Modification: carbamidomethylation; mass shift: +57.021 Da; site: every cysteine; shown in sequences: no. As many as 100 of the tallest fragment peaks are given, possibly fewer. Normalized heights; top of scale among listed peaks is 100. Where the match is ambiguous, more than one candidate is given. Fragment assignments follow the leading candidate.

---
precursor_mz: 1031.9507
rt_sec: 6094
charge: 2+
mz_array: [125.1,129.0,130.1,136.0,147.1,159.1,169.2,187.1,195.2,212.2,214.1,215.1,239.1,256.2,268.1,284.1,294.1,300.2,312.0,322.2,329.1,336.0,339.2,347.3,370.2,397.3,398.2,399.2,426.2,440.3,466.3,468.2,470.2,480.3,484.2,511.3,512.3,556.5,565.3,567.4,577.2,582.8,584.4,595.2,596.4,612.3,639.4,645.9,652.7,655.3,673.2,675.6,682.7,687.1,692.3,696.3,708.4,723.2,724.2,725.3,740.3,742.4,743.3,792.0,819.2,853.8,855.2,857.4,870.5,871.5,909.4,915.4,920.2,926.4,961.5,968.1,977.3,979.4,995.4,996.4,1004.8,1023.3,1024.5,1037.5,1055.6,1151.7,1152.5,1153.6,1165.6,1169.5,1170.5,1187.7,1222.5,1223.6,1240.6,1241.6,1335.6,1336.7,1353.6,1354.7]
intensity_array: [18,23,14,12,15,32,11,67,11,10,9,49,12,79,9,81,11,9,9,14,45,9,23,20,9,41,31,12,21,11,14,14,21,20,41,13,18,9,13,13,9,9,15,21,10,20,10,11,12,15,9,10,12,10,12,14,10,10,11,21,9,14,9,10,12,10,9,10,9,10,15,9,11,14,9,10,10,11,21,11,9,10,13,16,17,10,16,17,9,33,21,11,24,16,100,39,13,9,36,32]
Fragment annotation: [(147.1, "y1 +K"), (347.3, "y3 +TV"), (484.2, "y4 +H"), (742.4, "y6 +EE"), (857.4, "y7 +D"), (1024.5, "y8 +S[Phospho]"), (1153.6, "y9 +E"), (577.2, "y9^2"), (215.1, "b2 +DV"), (329.1, "b3 +N"), (426.2, "b4 +P"), (612.3, "b5 +W"), (725.3, "b6 +L"), (466.3, "y4-H2O"), (926.4, "y8-H3PO4"), (1169.5, "y10-H3PO4"), (1240.6, "y11-H3PO4"), (1353.6, "y12-H3PO4"), (312.0, "b3-NH3"), (595.2, "b5-NH3"), (708.4, "b6-NH3"), (187.1, "a2"), (584.4, "a5"), (159.1, "immonium W"), (596.4, "b5-NH3 13C"), (1170.5, "y10-H3PO4 13C"), (1241.6, "y11-H3PO4 13C"), (1354.7, "y12-H3PO4 13C")]
Assignment: DVNPWLANES[Phospho]DEEHTVK
Est. probability: 99%
Mods: phosphorylation on S10 | Theoretical neutral mass: 2061.8681 Da | Share of listed intensity explained: 41% | Protein: U3 small nucleolar RNA-associated protein 14 (UTP14, Q04500) | Organism: Saccharomyces cerevisiae

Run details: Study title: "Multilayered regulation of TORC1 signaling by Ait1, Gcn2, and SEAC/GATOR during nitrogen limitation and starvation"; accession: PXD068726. Taxonomy: Saccharomyces cerevisiae. Protease: trypsin. Which instrument? Orbitrap Fusion Lumos. MS2 resolution: low (0.5 m/z tolerance).